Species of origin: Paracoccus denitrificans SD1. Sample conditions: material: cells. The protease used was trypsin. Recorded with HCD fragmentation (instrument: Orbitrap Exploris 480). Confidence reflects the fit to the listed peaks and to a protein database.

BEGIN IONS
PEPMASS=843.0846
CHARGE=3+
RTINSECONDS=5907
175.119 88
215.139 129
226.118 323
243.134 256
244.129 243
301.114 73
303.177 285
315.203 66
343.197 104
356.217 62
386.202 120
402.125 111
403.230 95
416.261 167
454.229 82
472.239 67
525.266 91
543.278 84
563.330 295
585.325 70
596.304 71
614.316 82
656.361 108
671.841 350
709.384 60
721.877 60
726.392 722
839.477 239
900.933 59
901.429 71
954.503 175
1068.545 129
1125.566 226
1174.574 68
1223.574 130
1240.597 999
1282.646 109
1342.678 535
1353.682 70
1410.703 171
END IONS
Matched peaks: 175.119 -> y1 +R; 303.177 -> y3 +GA; 416.261 -> y4 +L; 563.330 -> y5 +F; 726.392 -> y6 +Y; 839.477 -> y7 +I; 954.503 -> y8 +D; 1068.545 -> y9 +N; 1125.566 -> y10 +G; 1240.597 -> y11 +D; 1353.682 -> y12 +I; 1410.703 -> y13 +G; 900.933 -> y17++; 243.134 -> b2 +LE; 356.217 -> b3 +L; 585.325 -> b6 +SAA; 656.361 -> b7 +A; 1174.574 -> b13; 1223.574 -> y11-NH3; 709.384 -> b8-H2O; 215.139 -> a2; 301.114 -> internal-N[Deamidated]GAG; 343.197 -> internal-LSAA; 402.125 -> internal-DGND; 901.429 -> y17++ isotope
Candidate: LELSAAAAFN[Deamidated]GAGIDGNDIYFLGAR
Est. probability: 0.95
Other possibilities: n/a
Molecular formula: C113H171N29O37
Monoisotopic mass: 2526.2391 Da
Error: -2.8 ppm
Bond coverage: 17 of 24
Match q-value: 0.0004
Protein: Outer membrane porin (Pden_2763, A1B5Q3)
Position in protein: 253-277
Species: Paracoccus denitrificans